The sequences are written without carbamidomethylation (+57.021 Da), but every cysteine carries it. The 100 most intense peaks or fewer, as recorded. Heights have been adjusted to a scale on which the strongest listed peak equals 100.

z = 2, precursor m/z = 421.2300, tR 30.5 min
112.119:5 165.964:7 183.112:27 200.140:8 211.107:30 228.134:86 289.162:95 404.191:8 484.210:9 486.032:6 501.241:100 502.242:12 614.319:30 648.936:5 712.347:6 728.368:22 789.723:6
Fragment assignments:
mz,ion
200.140,a2
211.107,b2-NH3
228.134,b2
289.162,y2
404.191,y3
484.210,y4-NH3
501.241,y4
502.242,y4 iso1
614.319,y5
728.368,y6
Proposed sequence: LNLPDNR
Confidence in the match: secure
Modifications: none; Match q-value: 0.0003; Source protein: Acetylglucosaminylphosphatidylinositol deacetylase (BKP66_08830, A0AAP7TBR3); Species: Bacillus amyloliquefaciens; Neutral mass: 840.445 Da; Order taken from the database: N6-R7

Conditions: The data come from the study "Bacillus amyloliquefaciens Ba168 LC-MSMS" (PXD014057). The sample analysed here came from Bacillus amyloliquefaciens. Shotgun proteomic profiling of the secreted proteins of the biocontrol strain Bacillus amyloliquefaciens Ba168 to identify antimicrobial proteins active against apple blue mold (Penicillium expansum). A single culture supernatant protein sample was analysed; no comparative groups. Recorded for this sample: strain: Ba168 (CGMCC 6462); material: culture supernatant proteins; medium: inorganic nitrogen medium (glucose, ammonium sulfate); time: 72 h; extract: ammonium sulfate precipitate, tryptic digest. The enzyme used for digestion was trypsin. The instrument in this experiment was Q Exactive.